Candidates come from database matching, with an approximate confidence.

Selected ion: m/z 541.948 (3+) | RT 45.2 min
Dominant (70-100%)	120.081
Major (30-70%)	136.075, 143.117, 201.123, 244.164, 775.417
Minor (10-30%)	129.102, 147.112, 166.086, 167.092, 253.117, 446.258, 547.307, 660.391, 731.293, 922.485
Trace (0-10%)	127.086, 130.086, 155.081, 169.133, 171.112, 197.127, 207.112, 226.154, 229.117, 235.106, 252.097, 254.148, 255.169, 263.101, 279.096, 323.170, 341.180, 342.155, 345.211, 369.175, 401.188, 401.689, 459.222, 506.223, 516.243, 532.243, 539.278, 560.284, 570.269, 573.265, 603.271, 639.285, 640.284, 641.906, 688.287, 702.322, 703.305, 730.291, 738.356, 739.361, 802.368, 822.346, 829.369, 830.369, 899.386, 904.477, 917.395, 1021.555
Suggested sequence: GLYDGPVFDLTTTPK, confident, 99%
Mods: none
Monoisotopic mass: 1622.8192 Da
Share of listed intensity explained: 70%
Source protein: Dihydropyrimidinase like 3 (DPYSL3, A0A8I3PFJ6)
Location: 622-636
Taxon: Canis lupus
Fragment matches:
120.081 F immonium
127.086 int GP-CO
129.102 y1-H2O
130.086 y1-NH3
136.075 Y immonium
143.117 a2
147.112 y1
155.081 int GP
169.133 int PV-CO
171.112 b2
197.127 int PV
201.123 int DL-CO
226.154 y2-H2O
229.117 int DL
235.106 int FD-CO
244.164 y2
254.148 int GPV
263.101 int FD
279.096 int YD
345.211 y3
369.175 int DGPV
446.258 y4
459.222 int PVFD
506.223 b5
547.307 y5
603.271 b6
660.391 y6
775.417 y7
904.477 y8-H2O
922.485 y8
1021.555 y9

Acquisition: The sample was obtained from Canis lupus lupus. Sample conditions: material: periodontal ligament stem cells. The peptides result from digestion with trypsin. Instrument used: Q Exactive.